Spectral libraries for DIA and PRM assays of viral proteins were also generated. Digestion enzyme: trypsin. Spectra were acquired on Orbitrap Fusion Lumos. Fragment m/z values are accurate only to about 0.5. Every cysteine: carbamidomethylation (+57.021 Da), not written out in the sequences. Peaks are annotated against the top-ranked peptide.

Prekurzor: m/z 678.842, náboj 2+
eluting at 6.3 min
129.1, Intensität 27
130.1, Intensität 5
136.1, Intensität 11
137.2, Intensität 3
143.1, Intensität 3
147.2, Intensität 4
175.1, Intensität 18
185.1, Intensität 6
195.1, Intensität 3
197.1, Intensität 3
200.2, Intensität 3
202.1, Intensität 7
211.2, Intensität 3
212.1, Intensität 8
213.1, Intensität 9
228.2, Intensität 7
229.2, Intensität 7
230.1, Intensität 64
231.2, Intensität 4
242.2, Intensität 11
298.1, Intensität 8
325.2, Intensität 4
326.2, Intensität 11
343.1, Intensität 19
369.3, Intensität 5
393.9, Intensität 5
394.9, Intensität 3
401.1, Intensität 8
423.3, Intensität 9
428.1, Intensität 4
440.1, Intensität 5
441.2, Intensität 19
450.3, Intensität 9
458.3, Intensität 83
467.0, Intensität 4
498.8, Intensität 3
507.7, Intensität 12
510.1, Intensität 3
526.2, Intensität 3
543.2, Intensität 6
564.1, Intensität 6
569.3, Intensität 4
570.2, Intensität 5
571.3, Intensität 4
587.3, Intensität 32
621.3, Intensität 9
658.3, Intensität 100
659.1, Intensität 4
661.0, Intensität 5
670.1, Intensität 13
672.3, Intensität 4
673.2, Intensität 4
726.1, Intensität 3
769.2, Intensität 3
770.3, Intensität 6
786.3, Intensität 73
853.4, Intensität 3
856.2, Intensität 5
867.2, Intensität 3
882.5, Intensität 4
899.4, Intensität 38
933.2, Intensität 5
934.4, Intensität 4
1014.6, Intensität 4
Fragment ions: 175.1 is y1, 401.1 is y3, 587.3 is y5, 658.3 is y6, 786.3 is y7, 1014.6 is y9, 507.7 is y9++, 621.3 is y11++, 230.1 is b2, 343.1 is b3, 770.3 is b7, 569.3 is y5-H2O, 570.2 is y5-NH3, 212.1 is b2-H2O, 213.1 is b2-NH3, 325.2 is b3-H2O, 326.2 is b3-NH3, 202.1 is a2, 543.2 is a5, 441.2 is b4-NH3 or y4-NH3, 450.3 is y8++ or b8++, 458.3 is y4 or b4, 899.4 is y8 or b8, 670.1 is parent-H2O++, 659.1 is y6 isotope
Possible sequences: {"DNLDLKAEGPER": "99%"}
Molecular formula: C56H93N17O22
Monoisotopic mass: 1355.6681 Da
Share of listed intensity explained: 73%
Order not fixed by the main ion series: D4-L5, E8-G9, P10-E11